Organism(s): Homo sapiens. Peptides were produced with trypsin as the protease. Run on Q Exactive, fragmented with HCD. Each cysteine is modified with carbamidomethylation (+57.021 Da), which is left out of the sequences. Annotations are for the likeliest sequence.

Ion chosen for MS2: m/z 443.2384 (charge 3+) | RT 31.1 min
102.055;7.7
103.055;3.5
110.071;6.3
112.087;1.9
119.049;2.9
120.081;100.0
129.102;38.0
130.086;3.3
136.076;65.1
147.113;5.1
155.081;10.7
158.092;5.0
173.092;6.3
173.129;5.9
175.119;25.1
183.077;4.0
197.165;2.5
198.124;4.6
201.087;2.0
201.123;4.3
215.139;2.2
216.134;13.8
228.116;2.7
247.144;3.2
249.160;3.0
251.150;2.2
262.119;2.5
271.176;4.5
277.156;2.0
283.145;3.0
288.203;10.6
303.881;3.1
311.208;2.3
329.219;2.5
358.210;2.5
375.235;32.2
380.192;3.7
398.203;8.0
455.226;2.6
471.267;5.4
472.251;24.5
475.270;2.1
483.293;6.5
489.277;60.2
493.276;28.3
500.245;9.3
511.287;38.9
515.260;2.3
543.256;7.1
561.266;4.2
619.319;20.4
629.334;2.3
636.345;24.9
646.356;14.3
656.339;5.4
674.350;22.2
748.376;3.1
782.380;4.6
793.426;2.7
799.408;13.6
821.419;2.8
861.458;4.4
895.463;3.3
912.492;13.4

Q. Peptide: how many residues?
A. 11 residues in total.

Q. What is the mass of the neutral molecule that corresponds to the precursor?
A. M = (m/z − 1.00728) × 3 = 1326.693 Da.

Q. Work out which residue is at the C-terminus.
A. That is arginine (R).

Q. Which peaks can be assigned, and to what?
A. y1 at 175.119; y2 at 288.203; y3 at 375.235; y4 at 489.277; y5 at 636.345; y6 at 799.408; y7 at 912.492; b2 at 201.087; y1-NH3 at 158.092; y2-NH3 at 271.176; y3-NH3 at 358.210; y4-H2O at 471.267; y4-NH3 at 472.251; y5-NH3 at 619.319; y6-NH3 at 782.380; y7-NH3 at 895.463; b2-H2O at 183.077; b4-H2O at 398.203; b5-H2O at 511.287; b6-H2O at 674.350; b7-H2O at 821.419; a1 at 102.055; a2 at 173.092; int(SL-CO) at 173.129; int(SK-H2O) at 198.124; int(SL) at 201.123; int(SK) at 216.134; int(LY-CO) at 249.160; int(FN) at 262.119; int(LY) at 277.156; int(SKL-H2O) at 311.208; int(SKL) at 329.219; imm(R-NH3) at 112.087; imm(F) at 120.081; imm(Y) at 136.076

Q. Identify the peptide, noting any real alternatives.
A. EASKLYFNSLR 0.99

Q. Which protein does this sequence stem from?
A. [Pyruvate dehydrogenase [acetyl-transferring]]-phosphatase 1, mitochondrial (PDP1, Q9P0J1), residues 203 to 213.